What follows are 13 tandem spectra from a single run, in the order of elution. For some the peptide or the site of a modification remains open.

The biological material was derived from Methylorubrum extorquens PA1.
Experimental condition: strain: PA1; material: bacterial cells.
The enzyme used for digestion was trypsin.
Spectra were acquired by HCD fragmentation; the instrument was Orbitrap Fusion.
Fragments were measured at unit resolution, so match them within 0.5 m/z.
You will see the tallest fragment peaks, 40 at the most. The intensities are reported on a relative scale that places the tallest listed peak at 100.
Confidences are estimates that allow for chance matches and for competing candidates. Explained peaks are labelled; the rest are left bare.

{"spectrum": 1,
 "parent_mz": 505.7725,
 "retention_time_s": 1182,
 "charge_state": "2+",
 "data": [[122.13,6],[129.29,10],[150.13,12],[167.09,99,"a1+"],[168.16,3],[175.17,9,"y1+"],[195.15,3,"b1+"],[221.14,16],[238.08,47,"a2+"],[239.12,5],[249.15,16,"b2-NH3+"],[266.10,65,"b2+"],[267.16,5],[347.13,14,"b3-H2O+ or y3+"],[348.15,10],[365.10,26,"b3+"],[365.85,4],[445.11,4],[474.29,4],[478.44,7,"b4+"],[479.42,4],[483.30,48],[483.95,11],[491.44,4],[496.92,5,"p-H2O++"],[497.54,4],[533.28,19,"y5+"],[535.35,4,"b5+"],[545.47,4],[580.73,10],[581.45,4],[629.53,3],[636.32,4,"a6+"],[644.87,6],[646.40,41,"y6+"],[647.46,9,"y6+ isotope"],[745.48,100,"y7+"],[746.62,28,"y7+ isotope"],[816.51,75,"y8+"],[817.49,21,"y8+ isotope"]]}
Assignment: [Carbamidomethyl]-HAVLGEATR - 90%

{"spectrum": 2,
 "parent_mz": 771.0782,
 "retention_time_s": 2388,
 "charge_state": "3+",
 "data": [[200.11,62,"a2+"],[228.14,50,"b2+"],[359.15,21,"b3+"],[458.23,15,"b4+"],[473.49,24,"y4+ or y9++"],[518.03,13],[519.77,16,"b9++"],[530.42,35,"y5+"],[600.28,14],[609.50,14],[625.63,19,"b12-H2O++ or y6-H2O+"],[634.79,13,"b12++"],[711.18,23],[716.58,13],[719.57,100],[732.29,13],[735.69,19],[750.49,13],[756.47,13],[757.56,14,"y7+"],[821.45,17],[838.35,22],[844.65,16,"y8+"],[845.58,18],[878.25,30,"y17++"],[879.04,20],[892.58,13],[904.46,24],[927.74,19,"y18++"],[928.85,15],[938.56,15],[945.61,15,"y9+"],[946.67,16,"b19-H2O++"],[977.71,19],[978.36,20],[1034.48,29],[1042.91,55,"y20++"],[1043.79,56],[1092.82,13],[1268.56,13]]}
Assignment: [Carbamidomethyl]-AVMVVHNETATGVTSNIGAVRK - 70%

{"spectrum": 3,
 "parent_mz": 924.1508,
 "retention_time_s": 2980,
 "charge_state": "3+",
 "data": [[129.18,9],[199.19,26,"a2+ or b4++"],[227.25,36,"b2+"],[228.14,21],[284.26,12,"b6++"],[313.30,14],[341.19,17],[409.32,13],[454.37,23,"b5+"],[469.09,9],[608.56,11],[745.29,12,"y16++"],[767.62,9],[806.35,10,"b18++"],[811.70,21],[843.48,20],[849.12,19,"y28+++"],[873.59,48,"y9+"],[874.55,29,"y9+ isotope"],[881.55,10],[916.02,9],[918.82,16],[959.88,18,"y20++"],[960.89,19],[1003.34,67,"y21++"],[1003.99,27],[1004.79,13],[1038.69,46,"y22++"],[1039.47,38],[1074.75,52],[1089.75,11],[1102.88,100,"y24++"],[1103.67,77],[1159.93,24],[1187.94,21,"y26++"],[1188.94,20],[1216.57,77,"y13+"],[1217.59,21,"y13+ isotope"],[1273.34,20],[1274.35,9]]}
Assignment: LLIGGLGAASAQETSGQGASKPSTPAGTSR - 90%

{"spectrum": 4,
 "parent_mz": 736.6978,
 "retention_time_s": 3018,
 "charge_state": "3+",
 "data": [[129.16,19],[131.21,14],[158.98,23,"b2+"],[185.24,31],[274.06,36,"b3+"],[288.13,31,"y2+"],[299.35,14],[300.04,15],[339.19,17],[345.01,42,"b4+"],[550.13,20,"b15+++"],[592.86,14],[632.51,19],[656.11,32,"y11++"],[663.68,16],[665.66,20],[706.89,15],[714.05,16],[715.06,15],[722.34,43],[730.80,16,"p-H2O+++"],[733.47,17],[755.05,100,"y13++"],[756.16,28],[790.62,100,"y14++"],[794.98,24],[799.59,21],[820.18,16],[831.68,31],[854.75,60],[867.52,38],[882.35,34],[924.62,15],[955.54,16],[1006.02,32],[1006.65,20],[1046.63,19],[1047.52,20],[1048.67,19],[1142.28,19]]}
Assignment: SADALK[Carbamyl]APTYVEDKDSGELR - 40%

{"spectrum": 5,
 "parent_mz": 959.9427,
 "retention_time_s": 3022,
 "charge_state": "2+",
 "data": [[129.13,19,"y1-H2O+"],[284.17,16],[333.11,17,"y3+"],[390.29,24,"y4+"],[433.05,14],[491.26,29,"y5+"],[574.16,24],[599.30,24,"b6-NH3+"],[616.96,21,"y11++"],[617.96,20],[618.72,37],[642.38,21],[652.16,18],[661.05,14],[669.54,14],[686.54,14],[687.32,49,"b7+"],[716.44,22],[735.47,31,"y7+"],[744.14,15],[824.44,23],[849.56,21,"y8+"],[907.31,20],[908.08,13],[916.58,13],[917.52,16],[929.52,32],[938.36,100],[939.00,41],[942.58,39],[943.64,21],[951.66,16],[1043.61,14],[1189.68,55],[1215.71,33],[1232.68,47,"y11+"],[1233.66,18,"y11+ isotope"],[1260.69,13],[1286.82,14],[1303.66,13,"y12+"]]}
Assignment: IDTDGNAPK[Carbamyl]DNPFTGGEK - 40%

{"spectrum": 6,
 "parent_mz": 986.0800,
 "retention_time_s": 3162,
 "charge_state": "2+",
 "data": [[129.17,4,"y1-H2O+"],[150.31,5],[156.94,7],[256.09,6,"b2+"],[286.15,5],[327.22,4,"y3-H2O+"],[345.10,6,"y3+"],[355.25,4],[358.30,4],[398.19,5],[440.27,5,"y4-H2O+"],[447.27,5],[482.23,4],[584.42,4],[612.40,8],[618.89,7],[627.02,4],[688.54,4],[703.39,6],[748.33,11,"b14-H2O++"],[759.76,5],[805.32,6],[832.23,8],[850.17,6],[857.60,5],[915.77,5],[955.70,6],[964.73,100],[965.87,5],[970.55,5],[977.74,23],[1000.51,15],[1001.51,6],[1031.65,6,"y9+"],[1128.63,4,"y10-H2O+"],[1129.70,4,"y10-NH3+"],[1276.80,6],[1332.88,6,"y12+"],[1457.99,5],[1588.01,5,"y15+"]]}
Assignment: [Carbamyl]-VLQGVVVSDKTDKTIVVK - 35%

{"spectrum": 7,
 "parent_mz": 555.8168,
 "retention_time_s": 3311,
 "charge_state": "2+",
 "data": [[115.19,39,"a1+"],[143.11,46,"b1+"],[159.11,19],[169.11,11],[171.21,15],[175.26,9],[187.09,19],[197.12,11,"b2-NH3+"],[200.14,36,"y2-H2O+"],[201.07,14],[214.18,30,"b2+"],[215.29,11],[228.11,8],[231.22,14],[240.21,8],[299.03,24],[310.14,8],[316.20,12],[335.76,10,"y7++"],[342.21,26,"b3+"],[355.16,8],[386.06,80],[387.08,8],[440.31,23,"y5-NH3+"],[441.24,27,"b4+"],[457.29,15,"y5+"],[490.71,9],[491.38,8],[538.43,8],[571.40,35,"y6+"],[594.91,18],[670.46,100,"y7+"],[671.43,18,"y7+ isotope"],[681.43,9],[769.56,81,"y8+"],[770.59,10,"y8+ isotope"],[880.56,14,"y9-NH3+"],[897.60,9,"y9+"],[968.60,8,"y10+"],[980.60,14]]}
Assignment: [Carbamyl]-VAQVVNAPAAK - 90%

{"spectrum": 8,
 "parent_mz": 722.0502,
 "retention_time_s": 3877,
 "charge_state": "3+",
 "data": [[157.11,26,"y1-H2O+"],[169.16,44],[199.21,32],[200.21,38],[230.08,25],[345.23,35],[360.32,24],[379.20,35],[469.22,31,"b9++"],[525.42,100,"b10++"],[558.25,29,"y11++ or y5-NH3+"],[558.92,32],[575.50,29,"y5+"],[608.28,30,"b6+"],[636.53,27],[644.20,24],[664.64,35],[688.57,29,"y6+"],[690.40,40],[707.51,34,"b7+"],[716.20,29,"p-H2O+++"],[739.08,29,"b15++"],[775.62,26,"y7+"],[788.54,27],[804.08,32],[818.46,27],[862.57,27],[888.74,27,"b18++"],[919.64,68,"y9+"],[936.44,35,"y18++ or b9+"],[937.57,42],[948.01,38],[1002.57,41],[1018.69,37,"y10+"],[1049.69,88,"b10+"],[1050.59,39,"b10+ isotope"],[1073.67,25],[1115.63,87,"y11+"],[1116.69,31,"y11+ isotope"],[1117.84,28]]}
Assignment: HGVNVTVNN[Deamidated]LPVSGSIGETLR - 55%; or HGVNVTVN[Deamidated]NLPVSGSIGETLR - 40%
These differ only in where the modification sits.

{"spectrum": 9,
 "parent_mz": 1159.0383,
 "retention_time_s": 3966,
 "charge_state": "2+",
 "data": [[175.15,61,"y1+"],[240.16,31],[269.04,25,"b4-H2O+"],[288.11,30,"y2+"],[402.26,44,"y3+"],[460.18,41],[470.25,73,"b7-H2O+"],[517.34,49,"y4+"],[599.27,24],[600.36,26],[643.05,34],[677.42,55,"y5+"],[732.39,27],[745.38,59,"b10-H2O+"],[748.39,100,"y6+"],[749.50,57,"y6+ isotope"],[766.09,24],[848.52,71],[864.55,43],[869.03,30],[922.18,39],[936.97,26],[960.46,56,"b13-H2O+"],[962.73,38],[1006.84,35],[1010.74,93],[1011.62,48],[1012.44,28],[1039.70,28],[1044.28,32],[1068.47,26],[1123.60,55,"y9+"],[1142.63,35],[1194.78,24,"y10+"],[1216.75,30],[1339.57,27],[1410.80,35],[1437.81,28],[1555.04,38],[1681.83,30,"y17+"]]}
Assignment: AAGSGGSFGAGSAGSALYVAC[Carbamidomethyl]DNLR picked at isotope +1 - 90%

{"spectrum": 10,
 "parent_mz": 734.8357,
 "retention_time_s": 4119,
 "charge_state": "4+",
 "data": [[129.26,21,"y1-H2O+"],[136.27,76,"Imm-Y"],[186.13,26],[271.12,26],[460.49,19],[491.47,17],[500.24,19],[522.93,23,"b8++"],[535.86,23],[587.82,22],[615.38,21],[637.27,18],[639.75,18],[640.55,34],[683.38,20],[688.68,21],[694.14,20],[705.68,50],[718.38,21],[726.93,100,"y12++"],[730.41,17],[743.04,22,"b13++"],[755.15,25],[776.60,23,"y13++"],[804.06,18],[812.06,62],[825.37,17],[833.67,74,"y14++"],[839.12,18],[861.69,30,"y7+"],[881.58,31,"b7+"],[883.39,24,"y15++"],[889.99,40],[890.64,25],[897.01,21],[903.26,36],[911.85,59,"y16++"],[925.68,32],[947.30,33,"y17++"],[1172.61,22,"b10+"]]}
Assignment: TPHDEWDYAGVNVMMLSEQK[Carbamyl]DKDGK - 15%; or TPHDEWDYAGVNVMMLSEQKDK[Carbamyl]DGK - 10%; or [Carbamyl]-TPHDEWDYAGVNVMMLSEQKDKDGK - 5%
These differ only in where the modification sits.

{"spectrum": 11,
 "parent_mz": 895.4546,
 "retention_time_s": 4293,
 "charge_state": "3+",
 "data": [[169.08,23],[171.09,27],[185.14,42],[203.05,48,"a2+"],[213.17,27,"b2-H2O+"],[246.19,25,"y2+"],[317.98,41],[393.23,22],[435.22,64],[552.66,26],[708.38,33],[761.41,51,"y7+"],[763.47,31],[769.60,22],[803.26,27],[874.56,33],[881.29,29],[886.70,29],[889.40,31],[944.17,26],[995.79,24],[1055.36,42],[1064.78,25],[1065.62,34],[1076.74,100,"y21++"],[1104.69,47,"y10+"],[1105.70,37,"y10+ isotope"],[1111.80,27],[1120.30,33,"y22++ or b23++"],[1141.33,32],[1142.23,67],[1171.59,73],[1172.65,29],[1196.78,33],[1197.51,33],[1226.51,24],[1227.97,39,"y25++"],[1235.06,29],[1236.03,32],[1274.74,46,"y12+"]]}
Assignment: MVGGTSPGK[Carbamyl]GGSTHLGLPVFDTVAEAR - 25%; or [Carbamyl]-MVGGTSPGKGGSTHLGLPVFDTVAEAR - 10%
These differ only in where the modification sits.

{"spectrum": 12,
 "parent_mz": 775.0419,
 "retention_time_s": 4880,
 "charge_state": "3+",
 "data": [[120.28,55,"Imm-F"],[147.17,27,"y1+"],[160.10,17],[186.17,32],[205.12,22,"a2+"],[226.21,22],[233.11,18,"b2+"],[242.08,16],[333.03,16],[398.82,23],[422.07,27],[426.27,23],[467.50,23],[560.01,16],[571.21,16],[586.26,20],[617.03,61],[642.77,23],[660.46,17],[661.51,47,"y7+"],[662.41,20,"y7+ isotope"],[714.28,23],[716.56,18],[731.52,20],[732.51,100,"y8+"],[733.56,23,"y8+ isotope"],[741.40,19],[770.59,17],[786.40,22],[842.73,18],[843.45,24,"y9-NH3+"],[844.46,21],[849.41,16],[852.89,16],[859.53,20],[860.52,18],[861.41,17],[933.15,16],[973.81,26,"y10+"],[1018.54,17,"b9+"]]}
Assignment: MTPQEAC[Carbamidomethyl]SLFGQLQAN[Deamidated]GATGIK - 80%

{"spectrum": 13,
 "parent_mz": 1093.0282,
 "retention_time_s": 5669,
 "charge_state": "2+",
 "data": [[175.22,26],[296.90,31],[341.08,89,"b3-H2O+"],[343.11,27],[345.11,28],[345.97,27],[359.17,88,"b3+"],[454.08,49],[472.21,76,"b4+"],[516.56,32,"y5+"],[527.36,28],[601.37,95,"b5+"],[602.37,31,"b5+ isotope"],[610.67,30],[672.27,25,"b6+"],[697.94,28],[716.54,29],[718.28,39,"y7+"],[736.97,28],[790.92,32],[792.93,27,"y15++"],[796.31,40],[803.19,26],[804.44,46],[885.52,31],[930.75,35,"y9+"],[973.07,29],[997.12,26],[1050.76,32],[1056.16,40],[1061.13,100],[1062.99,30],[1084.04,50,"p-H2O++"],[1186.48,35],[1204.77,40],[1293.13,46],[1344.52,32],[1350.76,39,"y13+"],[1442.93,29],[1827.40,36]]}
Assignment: [Carbamyl]-DTVLEAYDAFSPDMAGIAKK - 35%